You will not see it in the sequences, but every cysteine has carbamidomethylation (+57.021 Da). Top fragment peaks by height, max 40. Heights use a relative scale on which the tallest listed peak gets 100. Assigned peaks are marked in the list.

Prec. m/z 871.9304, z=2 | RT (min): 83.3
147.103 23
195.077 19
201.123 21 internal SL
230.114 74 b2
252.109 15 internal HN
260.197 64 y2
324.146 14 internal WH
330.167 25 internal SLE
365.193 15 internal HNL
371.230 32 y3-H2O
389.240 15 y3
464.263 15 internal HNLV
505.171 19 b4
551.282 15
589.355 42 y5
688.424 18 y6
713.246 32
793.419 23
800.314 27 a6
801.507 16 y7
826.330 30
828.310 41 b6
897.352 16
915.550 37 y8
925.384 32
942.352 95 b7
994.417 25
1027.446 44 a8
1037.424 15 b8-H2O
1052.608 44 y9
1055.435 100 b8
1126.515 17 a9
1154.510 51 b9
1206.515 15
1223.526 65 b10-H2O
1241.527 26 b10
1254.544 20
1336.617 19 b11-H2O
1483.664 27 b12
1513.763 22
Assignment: TQCDWHNLVSLEIK
Confidence: 99%
Elemental formula: C76H119N21O24S
Precursor error: +0.3 ppm
Matched intensity: 79%
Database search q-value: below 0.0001
Protein match: Uncharacterized protein (g.33660, A0A1B6GWR2)
Residues whose order the peaks leave open: T1-Q2, C3-D4, I13-K14

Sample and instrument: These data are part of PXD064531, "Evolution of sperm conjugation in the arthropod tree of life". Proteins were subjected to digestion with trypsin. Acquisition instrument: Orbitrap Fusion Lumos.